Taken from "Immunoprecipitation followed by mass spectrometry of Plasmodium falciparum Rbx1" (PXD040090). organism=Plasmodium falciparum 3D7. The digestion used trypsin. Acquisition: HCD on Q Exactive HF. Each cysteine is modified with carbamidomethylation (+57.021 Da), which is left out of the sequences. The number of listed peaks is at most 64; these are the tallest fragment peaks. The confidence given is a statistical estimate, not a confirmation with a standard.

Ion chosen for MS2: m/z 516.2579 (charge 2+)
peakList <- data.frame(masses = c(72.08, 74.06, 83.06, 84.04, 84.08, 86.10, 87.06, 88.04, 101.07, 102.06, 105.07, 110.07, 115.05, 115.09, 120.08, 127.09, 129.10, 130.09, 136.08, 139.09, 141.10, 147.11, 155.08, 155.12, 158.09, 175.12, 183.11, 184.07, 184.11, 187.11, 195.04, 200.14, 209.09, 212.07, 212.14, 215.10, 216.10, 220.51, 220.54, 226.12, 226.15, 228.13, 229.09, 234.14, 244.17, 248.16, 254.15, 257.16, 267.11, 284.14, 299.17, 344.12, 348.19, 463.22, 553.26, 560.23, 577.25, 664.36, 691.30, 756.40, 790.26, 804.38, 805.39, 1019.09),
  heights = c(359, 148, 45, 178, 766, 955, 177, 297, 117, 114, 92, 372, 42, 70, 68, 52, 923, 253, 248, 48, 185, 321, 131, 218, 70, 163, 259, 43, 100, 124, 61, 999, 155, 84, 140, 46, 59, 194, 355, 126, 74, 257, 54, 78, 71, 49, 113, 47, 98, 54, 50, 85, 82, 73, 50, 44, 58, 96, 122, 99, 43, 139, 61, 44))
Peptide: NIINNDNSK
Conf.: 0.99
Modified residues: none
Elemental formula: C41H70N14O17
Calculated mass: 1030.5043 Da
Precursor mass error: -3.0 ppm
Source protein: carbamoyl-phosphate synthase (ammonia) (PF3D7_1308200, Q8IEN3)
Precursor neutral mass: 1030.501 Da
Peak labels: 147.11 y1 +K, 234.14 y2 +S, 348.19 y3 +N, 463.22 y4 +D, 577.25 y5 +N, 691.30 y6 +N, 804.38 y7 +I, 228.13 b2 +NI, 129.10 y1-H2O, 130.09 y1-NH3, 560.23 y5-NH3, 87.06 a1, 200.14 a2, 344.12 int NND, 84.08 immonium K-NH3, 86.10 immonium L/I, 88.04 immonium D